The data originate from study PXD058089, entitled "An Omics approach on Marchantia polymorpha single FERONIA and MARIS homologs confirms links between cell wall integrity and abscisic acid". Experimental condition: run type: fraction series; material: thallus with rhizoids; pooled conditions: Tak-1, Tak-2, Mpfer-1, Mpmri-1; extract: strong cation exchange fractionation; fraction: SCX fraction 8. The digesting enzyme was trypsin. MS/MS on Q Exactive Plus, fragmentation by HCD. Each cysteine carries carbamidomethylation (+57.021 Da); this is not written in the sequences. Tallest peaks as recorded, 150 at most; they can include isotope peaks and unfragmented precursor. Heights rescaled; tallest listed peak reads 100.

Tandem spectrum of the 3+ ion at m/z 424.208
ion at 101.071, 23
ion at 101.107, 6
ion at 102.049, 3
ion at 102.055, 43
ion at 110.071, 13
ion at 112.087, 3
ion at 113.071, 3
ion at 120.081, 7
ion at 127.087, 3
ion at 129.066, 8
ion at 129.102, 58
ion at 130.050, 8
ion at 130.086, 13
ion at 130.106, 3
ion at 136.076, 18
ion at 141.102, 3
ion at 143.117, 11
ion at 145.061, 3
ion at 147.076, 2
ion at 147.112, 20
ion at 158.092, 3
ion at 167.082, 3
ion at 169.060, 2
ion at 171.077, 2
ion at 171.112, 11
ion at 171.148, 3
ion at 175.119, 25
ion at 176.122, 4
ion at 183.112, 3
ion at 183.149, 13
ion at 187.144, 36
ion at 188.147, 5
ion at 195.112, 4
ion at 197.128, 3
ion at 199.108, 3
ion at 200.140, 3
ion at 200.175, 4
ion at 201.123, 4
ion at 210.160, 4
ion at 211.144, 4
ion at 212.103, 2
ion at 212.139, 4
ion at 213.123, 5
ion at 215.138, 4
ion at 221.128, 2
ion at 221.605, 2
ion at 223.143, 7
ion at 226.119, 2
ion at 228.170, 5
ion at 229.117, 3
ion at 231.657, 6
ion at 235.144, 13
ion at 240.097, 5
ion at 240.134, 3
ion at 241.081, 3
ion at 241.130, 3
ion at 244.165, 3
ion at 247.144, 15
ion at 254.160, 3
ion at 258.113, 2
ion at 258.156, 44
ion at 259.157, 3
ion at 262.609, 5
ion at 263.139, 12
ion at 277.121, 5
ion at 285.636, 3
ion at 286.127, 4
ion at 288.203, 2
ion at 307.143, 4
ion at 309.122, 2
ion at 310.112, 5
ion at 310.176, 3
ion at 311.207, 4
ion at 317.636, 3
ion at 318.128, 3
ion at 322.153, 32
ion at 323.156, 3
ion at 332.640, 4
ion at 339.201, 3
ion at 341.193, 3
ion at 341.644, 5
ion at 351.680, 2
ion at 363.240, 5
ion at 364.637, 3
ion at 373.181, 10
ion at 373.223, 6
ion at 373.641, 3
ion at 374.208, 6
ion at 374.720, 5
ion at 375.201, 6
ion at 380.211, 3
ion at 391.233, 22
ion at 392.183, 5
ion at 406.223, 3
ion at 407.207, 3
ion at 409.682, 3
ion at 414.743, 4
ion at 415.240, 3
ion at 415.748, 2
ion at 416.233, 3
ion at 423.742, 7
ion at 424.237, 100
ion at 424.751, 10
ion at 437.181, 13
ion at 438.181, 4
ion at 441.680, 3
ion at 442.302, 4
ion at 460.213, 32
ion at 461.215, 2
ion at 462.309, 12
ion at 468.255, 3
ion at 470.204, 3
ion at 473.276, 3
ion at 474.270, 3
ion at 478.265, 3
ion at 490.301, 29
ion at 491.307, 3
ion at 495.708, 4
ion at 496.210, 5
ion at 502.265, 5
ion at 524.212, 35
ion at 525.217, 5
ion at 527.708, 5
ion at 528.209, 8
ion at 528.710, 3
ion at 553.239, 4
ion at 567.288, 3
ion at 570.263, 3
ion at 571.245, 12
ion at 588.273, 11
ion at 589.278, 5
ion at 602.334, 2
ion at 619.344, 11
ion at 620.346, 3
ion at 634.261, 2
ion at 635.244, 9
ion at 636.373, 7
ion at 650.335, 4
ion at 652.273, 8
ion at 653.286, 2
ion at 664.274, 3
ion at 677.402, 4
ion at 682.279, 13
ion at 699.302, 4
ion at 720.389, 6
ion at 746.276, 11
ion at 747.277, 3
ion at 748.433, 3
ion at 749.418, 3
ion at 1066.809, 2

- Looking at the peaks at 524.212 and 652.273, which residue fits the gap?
  The distance between the peaks is 128.061, which fits the residue mass of glutamine (Q), 128.059.

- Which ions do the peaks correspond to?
  175.119 y_1+ +R, 322.153 y_2+ +M[Oxidation], 437.181 y_3+ +D, 524.212 y_4+ +S, 262.609 y_4++, 652.273 y_5+ +Q, 228.170 b_2+ +KV, 391.233 b_3+ +Y, 490.301 b_4+ +V, 619.344 b_5+ +E, 310.176 b_5++, 374.208 b_6++ +Q, 158.092 y_1-NH3+, 258.156 y_2-CH4SO+, 373.181 y_3-CH4SO+, 460.213 y_4-CH4SO+, 588.273 y_5-CH4SO+, 634.261 y_5-H2O+, 635.244 y_5-NH3+, 317.636 y_5-H2O++, 318.128 y_5-NH3++, 210.160 b_2-H2O+, 211.144 b_2-NH3+, 373.223 b_3-H2O+, 473.276 b_4-NH3+, 101.107 a_1+, 200.175 a_2+, 363.240 a_3+, 462.309 a_4+, 392.183 YVE internal, 101.071 Imm-Q, 102.055 Imm-E, 112.087 Imm-R-NH3, 136.076 Imm-Y, 176.122 y_1+ isotope, 259.157 y_2-CH4SO+ isotope, 323.156 y_2+ isotope, 438.181 y_3+ isotope, 461.215 y_4-CH4SO+ isotope, 491.307 b_4+ isotope, 525.217 y_4+ isotope, 589.278 y_5-CH4SO+ isotope, 620.346 b_5+ isotope

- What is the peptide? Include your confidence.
  KVYVEQSDM[Oxidation]R
Confidence: near certain
Close rivals: none close

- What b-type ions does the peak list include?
  b2, b3, b4, b5 and b6.

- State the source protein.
  Mg-protoporphyrin IX chelatase (AXG93_93s1460, A0A176WSA2), residues 550 to 559.

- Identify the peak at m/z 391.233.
  The annotation at m/z 391.233 is b_3+, which stands for the first 3 residues (KVY), charge 1+.

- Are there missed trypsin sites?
  The peptide has 1, after K1.